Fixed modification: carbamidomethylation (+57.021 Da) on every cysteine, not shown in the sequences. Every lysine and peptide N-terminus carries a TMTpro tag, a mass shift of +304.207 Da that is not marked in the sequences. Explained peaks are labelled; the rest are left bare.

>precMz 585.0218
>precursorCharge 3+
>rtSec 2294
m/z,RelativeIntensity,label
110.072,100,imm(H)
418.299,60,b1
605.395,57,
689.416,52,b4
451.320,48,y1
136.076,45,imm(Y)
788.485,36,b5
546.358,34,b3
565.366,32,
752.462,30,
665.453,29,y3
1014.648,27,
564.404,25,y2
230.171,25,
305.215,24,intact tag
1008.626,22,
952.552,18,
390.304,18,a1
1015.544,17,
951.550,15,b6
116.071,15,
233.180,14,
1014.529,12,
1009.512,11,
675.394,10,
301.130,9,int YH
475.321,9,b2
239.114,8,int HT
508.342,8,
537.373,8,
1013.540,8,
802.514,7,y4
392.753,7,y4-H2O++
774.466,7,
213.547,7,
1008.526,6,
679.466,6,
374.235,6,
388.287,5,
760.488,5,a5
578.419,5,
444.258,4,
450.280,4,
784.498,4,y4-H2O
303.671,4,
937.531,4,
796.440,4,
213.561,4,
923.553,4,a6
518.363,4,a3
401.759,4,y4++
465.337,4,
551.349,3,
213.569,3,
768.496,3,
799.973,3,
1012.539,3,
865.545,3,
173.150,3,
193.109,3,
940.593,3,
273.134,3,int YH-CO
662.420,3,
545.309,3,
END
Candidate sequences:
  LGAE[Methyl]VYHTLK (highly likely)
Modifications: methylation on E4
Monoisotopic mass: 1752.0431 Da
Error: +0.3 ppm

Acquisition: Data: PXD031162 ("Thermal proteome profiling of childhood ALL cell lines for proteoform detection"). Sample origin: Homo sapiens. Sample conditions: material: cells; health: childhood B cell precursor acute lymphoblastic leukemia; extract: soluble protein after heat treatment; fraction: 56. Digestion: trypsin. Mass spectrometer: Q Exactive HF. Fragmentation method: HCD.